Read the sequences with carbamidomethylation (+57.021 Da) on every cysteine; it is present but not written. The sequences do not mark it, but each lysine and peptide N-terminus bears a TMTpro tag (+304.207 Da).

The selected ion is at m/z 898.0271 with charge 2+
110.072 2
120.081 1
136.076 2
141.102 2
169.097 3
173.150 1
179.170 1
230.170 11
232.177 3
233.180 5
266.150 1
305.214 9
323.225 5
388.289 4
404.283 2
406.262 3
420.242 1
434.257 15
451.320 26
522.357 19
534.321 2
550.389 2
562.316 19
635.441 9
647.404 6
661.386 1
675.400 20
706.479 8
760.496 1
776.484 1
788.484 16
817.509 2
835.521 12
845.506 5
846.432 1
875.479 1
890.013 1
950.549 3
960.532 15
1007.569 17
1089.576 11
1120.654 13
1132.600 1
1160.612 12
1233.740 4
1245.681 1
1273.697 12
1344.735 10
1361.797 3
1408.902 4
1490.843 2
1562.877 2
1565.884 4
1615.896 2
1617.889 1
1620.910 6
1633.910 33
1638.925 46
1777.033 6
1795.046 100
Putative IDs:
1. EQILGDEALAK, 99%
Modified residues: only the fixed ones
Precursor error: +0.7 ppm
Cleavages seen: 10 of 10
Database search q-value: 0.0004
Species: Python bivittatus
Measured neutral mass: 1794.040 Da
Order taken from the database: none
Peak annotations: {"y1": 451.320, "y2": 522.357, "y3": 635.441, "y4": 706.479, "y5": 835.521, "y6": 950.549, "y7": 1007.569, "y8": 1120.654, "y9": 1233.740, "y10": 1361.797, "b1": 434.257, "b2": 562.316, "b3": 675.400, "b4": 788.484, "b5": 845.506, "b6": 960.532, "b7": 1089.576, "b8": 1160.612, "b9": 1273.697, "b10": 1344.735, "y5-H2O": 817.509, "a1": 406.262, "a2": 534.321, "a3": 647.404, "precursor": 1795.046, "whole tag": 305.214}

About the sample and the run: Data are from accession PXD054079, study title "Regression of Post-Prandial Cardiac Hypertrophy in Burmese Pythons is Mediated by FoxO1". Sample: Python bivittatus. Sample conditions: material: heart ventricle tissue; mixed: pooled feeding timepoints (TMT multiplex). Protease for the digest: trypsin. Spectrometer: Q Exactive HF-X. Peaks come from MaxQuant's processed lists, in which most multiply charged fragments are given as 1+.